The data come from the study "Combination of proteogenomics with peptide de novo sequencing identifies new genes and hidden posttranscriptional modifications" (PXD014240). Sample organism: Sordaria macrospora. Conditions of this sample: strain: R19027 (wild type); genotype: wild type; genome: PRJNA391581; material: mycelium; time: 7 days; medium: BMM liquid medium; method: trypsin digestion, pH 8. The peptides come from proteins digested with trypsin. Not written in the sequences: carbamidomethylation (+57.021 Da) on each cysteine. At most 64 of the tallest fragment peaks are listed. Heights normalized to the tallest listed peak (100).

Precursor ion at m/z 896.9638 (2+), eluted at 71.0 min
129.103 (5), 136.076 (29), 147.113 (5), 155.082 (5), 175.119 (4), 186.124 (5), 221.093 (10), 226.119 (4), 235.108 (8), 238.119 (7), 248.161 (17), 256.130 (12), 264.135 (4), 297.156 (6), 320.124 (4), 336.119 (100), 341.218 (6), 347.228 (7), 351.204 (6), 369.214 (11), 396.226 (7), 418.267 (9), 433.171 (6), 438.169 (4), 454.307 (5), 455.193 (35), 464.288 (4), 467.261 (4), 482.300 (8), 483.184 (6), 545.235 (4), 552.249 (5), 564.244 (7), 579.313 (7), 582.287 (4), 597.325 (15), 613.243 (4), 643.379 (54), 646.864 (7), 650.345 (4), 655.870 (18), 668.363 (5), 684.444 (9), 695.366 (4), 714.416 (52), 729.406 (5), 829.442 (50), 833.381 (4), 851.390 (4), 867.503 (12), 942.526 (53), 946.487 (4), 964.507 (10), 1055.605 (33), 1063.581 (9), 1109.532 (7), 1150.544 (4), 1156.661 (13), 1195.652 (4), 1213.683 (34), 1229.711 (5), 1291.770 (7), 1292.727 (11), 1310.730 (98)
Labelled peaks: 147.113 y1 +K, 248.161 y2 +T, 347.228 y3 +V, 418.267 y4 +A, 643.379 y6 +PQ, 714.416 y7 +A, 829.442 y8 +D, 942.526 y9 +L, 1055.605 y10 +L, 1156.661 y11 +T, 1213.683 y12 +G, 1310.730 y13 +P, 655.870 y13++, 729.406 y14++ +F, 221.093 b2 +YG, 336.119 b3 +D, 483.184 b4 +F, 851.390 b8, 1150.544 b11 +LDA, 129.103 y1-H2O, 1292.727 y13-H2O, 646.864 y13-H2O++, 833.381 b8-H2O, 455.193 a4, 155.082 int. PG, 226.119 int. PQ, 238.119 int. PGT-H2O, 256.130 int. PGT, 297.156 int. APQ, 320.124 int. GDF, 369.214 int. PGTL, 396.226 int. PQAV, 482.300 int. PGTLL, 597.325 int. PGTLLD, 136.076 immonium Y
Leading candidate: YGDFPGTLLDAPQAVTK
Match probability: 99%
Not ruled out: -
Calculated monoisotopic mass: 1791.9043 Da; Precursor error: +4.9 ppm; Explained intensity: 82%; Cleavages seen: 14 of 16; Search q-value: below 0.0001; Order not shown by the fragments: Y1-G2, P12-Q13